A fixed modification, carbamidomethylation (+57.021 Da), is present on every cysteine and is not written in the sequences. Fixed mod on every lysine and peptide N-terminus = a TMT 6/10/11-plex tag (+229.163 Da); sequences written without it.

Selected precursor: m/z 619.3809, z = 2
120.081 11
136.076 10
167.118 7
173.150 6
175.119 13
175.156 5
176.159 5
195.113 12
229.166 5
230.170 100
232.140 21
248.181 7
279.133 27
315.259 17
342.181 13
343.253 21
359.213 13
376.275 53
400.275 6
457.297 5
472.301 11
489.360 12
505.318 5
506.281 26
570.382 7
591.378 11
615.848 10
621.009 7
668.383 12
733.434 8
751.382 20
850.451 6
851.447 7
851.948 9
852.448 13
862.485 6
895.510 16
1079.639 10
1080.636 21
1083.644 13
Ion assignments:
- y1 +K, 376.275
- y2 +E, 505.318
- y3 +Y, 668.383
- y6 +GGI, 895.510
- b1 +I, 343.253
- b2 +G, 400.275
- b3 +G, 457.297
- b4 +I, 570.382
- b5 +Y, 733.434
- b6 +E, 862.485
- a1, 315.259
- imm Y, 136.076
- intact tag, 230.170
ID: IGGIYEK
Reliability: confident
Calculated mass: 1236.7484 Da | Mass error: -0.9 ppm | Matched intensity: 45% | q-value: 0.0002 | From protein: Histidine kinase (DQK91_03075, A0A6P1ZKP8) | Position in protein: 302-308 | Precursor neutral mass: 1236.747 Da | Order taken from the database: none

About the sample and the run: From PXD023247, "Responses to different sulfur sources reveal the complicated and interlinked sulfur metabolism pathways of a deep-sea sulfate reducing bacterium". The sample was obtained from Oceanidesulfovibrio marinus. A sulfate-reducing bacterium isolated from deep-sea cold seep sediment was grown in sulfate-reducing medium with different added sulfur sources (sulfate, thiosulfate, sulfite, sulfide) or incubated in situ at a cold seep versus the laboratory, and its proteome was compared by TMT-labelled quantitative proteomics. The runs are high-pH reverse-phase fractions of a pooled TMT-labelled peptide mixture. Recorded for this sample: run type: fraction series; strain: CS1; material: cells. Protein digestion was performed with trypsin. Tandem mass spectra were obtained on Q Exactive Plus by means of HCD fragmentation.